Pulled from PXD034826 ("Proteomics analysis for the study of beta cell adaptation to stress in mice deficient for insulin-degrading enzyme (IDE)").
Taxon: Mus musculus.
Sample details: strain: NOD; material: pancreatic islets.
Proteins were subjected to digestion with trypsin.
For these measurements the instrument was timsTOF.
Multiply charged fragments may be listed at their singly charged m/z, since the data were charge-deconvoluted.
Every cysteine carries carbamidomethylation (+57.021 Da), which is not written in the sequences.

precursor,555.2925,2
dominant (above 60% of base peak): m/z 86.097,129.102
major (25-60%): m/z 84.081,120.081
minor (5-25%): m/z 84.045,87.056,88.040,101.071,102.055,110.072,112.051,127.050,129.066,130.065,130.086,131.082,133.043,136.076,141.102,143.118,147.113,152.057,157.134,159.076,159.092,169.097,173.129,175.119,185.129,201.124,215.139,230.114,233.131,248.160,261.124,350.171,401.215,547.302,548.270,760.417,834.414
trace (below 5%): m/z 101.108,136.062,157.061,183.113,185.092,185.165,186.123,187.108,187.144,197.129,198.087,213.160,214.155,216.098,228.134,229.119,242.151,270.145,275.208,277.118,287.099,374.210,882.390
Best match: no confident match
Precursor neutral mass: 1108.570 Da